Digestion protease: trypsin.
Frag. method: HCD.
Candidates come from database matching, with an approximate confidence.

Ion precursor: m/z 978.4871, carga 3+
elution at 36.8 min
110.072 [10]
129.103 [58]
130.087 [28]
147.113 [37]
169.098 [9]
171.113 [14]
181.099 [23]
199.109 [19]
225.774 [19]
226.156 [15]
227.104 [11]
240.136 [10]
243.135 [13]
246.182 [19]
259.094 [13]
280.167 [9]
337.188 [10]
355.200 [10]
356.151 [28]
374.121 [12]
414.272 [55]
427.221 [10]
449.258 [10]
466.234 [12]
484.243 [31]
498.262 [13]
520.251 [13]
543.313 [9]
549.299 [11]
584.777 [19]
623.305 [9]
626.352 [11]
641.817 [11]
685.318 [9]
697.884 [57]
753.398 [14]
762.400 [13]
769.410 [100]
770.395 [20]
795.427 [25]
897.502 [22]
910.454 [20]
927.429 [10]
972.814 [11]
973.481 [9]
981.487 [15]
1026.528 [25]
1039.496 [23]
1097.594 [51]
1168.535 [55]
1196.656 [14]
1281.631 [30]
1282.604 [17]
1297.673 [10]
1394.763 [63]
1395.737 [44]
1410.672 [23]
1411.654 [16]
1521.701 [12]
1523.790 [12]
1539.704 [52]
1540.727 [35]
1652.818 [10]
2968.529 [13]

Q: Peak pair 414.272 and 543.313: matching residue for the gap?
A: The observed gap, 129.041, agrees with the residue mass of glutamate (E), 129.043.

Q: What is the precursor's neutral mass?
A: 2932.439 Da; that is (m/z − 1.00728) times 3.

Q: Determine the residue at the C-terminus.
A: Residue: lysine (K).

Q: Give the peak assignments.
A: 147.113: y1, 246.182: y2, 414.272: y4, 543.313: y5, 769.410: y7, 897.502: y8, 449.258: y8++, 1026.528: y9, 1097.594: y10, 549.299: y10++, 1196.656: y11, 1394.763: y13, 697.884: y13++, 1523.790: y14, 762.400: y14++, 1652.818: y15, 226.156: b2, 355.200: b3, 484.243: b4, 795.427: b7, 910.454: b8, 1039.496: b9, 520.251: b9++, 1168.535: b10, 584.777: b10++, 1281.631: b11, 1410.672: b12, 1539.704: b13, 129.103: y1-H2O, 130.087: y1-NH3, 753.398: y14-H2O++, 337.188: b3-H2O, 169.098: b3-H2O++, 466.234: b4-H2O, 1521.701: b13-H2O, 972.814: parent-NH3+++, 171.113: VA internal, 181.099: PT-H2O internal, 199.109: PT internal, 227.104: PE internal, 243.135: EL internal, 259.094: EE internal, 374.121: DEE internal, 427.221: PTID internal, 623.305: PEEPAV internal, 626.352: PTVAEK internal

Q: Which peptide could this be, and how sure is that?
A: KPEEPTIDEELEEPTVAEKPEEPAVK
How sure: 0.99

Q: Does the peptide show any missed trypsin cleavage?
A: Missed sites: 0.

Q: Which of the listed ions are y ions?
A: y1, y2, y4, y5, y7, y8, y9, y10, y11, y13, y14 and y15.